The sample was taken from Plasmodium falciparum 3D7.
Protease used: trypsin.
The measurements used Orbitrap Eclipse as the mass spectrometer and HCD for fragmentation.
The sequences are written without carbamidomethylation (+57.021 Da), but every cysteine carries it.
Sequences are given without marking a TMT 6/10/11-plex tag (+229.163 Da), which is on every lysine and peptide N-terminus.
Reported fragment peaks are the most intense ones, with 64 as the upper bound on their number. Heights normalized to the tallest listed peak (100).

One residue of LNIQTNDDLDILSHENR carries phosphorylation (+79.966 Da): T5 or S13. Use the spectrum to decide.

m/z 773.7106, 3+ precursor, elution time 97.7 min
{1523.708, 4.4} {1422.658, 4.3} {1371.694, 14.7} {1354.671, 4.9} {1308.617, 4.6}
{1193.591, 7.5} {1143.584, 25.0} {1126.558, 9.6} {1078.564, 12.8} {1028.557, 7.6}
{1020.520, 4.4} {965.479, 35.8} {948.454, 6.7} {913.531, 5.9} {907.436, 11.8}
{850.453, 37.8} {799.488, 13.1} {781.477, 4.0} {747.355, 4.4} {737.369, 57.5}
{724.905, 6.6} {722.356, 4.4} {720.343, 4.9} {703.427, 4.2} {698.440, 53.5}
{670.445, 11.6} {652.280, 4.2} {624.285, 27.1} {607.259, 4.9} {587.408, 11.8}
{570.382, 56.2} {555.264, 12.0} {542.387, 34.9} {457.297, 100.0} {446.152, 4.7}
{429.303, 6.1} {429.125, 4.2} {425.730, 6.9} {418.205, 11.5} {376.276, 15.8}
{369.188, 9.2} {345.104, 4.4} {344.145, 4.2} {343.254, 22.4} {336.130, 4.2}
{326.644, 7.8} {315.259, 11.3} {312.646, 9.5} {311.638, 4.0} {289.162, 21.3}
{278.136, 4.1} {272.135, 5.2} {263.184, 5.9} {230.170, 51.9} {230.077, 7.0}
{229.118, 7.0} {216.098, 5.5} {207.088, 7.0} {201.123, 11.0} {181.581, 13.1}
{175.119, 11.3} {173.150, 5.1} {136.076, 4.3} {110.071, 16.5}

ion(s): b5 at 799.488, b8 at 1143.584 and b10 at 1371.694 | fits: S13 | does not fit: T5. The modification is on S13: LNIQTNDDLDILS[Phospho]HENR.

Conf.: 0.99
Peak assignments:
175.119: y1
289.162: y2
418.205: y3
555.264: y4
278.136: y4^2+
343.254: b1
457.297: b2
570.382: b3
698.440: b4
799.488: b5
913.531: b6
1028.557: b7
1143.584: b8
1371.694: b10
272.135: y2-17
624.285: y5-98
312.646: y5-98^2+
737.369: y6-98
369.188: y6-98^2+
850.453: y7-98
425.730: y7-98^2+
965.479: y8-98
1078.564: y9-98
1193.591: y10-98
1308.617: y11-98
1422.658: y12-98
1523.708: y13-98
781.477: b5-18
1126.558: b8-17
1354.671: b10-17
315.259: a1
429.303: a2
542.387: a3
670.445: a4
201.123: int. DL-28
216.098: int. TN
229.118: int. DL
230.077: int. ND
344.145: int. DDL
345.104: int. NDD
446.152: int. TNDD
110.071: imm(H)
230.170: intact tag